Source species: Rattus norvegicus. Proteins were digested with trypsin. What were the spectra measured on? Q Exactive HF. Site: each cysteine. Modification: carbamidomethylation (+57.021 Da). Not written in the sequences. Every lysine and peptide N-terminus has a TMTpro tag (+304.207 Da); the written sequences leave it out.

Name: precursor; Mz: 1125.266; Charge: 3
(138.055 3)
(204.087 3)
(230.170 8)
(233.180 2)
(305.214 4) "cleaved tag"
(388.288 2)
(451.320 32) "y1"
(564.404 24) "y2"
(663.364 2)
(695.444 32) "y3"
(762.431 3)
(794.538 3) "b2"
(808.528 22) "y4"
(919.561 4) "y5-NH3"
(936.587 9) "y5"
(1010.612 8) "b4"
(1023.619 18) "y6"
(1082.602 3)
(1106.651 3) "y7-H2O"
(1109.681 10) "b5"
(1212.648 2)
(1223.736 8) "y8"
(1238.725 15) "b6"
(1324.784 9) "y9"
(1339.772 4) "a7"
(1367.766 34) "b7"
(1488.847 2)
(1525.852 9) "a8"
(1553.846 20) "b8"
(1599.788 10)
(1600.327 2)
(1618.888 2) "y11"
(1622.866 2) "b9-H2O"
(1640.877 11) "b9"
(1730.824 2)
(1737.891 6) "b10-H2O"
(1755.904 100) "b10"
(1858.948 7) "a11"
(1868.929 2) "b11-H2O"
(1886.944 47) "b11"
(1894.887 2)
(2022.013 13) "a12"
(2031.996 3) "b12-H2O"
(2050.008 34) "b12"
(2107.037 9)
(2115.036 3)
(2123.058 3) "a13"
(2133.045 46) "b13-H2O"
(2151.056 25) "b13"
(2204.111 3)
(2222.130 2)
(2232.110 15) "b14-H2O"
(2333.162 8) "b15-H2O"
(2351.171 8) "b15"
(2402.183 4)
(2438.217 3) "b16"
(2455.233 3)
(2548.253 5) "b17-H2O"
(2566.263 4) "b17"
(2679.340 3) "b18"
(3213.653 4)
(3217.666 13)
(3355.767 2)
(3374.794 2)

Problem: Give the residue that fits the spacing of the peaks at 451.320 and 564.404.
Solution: Difference 113.084, in line with leucine or isoleucine (L/I) (residue mass 113.084).

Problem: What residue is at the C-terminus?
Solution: It is lysine (K).

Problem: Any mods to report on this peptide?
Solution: No, nothing to report.

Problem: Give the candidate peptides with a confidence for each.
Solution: GKSEVEEWSDMYTVTSQLMLK
Confidence in the match: very strong, 99%